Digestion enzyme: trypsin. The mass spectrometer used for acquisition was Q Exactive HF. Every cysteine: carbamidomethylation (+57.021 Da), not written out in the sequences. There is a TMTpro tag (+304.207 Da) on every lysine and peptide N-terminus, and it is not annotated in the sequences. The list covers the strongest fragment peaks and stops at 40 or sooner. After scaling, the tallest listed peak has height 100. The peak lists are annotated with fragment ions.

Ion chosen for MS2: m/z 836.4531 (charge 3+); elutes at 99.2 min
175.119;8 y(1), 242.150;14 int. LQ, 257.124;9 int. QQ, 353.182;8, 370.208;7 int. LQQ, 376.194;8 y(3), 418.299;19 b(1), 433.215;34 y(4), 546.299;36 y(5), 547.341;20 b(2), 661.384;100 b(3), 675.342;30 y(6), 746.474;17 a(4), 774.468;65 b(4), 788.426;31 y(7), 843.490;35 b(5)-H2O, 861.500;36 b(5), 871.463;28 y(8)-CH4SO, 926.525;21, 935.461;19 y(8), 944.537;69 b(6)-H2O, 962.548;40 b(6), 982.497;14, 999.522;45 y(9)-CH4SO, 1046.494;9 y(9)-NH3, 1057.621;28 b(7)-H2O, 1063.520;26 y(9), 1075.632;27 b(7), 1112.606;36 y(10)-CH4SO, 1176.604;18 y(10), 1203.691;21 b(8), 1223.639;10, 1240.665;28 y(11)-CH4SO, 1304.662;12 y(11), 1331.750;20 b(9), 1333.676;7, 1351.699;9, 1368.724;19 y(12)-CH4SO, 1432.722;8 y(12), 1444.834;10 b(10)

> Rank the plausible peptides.
- IENISTLQQLQM(+15.99)LELGSNR (99%)

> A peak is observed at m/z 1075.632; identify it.
Identity of m/z 1075.632: b(7) - the first 7 residues (IENISTL), charge 1+.